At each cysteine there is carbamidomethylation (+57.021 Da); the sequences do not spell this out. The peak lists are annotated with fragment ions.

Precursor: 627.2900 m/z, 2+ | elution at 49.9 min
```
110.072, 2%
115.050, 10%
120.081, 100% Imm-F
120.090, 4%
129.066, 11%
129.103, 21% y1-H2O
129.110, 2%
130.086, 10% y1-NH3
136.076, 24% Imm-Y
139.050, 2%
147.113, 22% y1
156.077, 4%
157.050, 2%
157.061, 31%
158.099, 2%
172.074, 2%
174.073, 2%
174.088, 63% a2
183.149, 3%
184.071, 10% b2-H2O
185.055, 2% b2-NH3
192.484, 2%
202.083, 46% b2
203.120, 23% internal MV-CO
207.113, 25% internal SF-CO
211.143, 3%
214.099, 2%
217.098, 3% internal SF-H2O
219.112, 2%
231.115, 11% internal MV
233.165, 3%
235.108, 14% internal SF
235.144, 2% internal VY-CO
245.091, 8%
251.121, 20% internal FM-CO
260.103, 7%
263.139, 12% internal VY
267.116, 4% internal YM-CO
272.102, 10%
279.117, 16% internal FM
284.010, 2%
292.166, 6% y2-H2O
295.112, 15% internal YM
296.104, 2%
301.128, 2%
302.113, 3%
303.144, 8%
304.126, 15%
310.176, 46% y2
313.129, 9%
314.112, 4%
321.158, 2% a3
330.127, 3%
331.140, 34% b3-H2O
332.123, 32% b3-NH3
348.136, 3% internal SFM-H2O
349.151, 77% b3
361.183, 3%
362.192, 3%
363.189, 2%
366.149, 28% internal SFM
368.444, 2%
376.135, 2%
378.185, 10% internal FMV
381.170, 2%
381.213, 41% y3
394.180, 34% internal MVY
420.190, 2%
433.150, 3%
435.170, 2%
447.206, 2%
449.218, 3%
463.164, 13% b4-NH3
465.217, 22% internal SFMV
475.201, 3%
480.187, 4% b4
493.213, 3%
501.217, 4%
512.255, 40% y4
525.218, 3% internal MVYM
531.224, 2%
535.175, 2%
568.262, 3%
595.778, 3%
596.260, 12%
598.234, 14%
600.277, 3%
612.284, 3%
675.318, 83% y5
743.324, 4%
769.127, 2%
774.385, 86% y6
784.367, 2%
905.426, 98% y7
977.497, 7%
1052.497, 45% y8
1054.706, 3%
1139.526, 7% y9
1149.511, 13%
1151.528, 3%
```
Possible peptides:
1. NSFMVYMAYK [very strong, 99%]
Mods: none; Monoisotopic mass: 1252.5621 Da; Error: +2.7 ppm; Matched intensity: 81%; Source protein: Dihydropyrimidinase-related protein 3 (DPYSL3, Q14195); Protein positions: 162-171; Taxon: Homo sapiens

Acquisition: organism=Homo sapiens. The peptide ions were fragmented by HCD.